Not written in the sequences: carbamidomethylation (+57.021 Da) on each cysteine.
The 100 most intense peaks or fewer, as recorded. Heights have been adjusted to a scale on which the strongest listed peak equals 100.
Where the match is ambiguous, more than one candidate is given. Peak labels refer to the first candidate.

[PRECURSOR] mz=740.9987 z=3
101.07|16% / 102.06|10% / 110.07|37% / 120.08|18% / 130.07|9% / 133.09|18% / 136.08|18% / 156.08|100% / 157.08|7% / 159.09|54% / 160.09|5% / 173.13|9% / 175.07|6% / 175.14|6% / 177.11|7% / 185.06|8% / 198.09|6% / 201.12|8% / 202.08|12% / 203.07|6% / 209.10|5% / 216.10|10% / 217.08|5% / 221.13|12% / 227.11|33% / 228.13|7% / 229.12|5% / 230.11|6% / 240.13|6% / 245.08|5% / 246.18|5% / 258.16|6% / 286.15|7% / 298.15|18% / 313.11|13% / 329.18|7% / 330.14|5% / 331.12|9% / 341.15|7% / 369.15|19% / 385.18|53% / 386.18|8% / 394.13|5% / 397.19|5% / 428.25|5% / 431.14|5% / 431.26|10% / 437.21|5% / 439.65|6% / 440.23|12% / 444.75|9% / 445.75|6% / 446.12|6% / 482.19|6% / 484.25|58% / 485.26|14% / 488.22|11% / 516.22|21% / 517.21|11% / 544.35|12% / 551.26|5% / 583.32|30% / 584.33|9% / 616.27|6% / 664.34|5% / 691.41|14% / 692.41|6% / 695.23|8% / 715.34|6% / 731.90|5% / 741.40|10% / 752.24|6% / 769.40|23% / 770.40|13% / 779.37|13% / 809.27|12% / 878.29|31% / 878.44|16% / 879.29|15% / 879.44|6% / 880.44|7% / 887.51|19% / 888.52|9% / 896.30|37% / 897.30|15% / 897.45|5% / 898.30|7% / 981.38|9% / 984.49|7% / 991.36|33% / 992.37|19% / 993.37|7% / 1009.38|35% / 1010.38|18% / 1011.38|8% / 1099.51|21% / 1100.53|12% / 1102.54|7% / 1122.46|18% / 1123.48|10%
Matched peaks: none made
Best hit: unknown
Neutral mass: 2219.974 Da

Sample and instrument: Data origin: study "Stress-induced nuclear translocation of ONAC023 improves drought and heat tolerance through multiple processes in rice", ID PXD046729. Taxonomy: Oryza sativa. Recorded for this sample: strain: Zhonghua 11 (japonica); material: seedlings; extract: anti-FLAG immunoprecipitation, in-gel trypsin digest. Run on LTQ Orbitrap Velos. MS2 resolution: low (0.5 m/z tolerance).